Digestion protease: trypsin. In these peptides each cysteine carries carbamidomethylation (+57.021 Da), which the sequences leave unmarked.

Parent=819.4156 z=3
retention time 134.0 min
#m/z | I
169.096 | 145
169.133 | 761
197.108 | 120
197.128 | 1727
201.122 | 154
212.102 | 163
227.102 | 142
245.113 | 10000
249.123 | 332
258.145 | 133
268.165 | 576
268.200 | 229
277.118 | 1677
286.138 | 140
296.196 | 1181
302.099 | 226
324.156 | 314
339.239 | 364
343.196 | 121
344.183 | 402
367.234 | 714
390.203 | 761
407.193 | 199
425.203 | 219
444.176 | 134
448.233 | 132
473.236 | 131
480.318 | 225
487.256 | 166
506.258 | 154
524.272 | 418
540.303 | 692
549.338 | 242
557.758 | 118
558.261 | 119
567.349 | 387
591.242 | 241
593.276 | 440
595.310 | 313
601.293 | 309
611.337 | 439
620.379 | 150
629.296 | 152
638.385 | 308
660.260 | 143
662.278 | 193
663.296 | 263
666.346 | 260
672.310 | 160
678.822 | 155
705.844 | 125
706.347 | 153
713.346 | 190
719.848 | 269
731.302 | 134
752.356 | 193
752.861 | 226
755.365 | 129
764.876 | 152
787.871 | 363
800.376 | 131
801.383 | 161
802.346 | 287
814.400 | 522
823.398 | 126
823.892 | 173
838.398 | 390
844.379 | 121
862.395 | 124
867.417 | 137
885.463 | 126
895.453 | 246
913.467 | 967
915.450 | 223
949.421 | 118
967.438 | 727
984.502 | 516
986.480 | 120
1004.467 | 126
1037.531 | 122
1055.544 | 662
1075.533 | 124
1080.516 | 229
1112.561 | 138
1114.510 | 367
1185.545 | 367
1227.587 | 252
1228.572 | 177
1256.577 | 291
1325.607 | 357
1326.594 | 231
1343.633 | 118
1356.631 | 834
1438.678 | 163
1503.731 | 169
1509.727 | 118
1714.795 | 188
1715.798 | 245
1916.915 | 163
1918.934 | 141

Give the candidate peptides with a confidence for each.
FELPPETVAAGDEFAASLAPVVPE
Posterior probability: 99%

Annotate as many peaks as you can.
m/z 169.096: int. AP
m/z 169.133: int. PV-CO
m/z 197.128: int. PV
m/z 201.122: int. TV
m/z 227.102: y2-H2O
m/z 245.113: y2
m/z 249.123: a2
m/z 268.165: int. APV
m/z 277.118: b2
m/z 296.196: int. PVV
m/z 302.099: int. GDE
m/z 324.156: int. PPE
m/z 343.196: int. TVAA
m/z 344.183: y3
m/z 367.234: int. APVV
m/z 390.203: b3
m/z 425.203: int. PPET
m/z 487.256: b4
m/z 524.272: int. PPETV
m/z 540.303: y5
m/z 595.310: int. PPETVA
m/z 611.337: y6
m/z 713.346: b6
m/z 814.400: b7
m/z 895.453: b8-H2O
m/z 913.467: b8
m/z 984.502: b9
m/z 1037.531: b10-H2O
m/z 1055.544: b10
m/z 1112.561: b11
m/z 1227.587: b12
m/z 1356.631: b13
m/z 1714.795: b17-H2O
m/z 1715.798: b17-H2O isotope
m/z 1916.915: b19

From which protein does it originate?
(thale cress) hypothetical protein (AXX17_At5g56720, A0A178UDG0), residues 234 to 257.

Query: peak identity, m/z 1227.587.
mz=1227.587; ion=b12; description=the first 12 residues (FELPPETVAAGD), charge 1+

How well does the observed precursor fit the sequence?
Theoretical m/z 819.4126; mass error +3.7 ppm.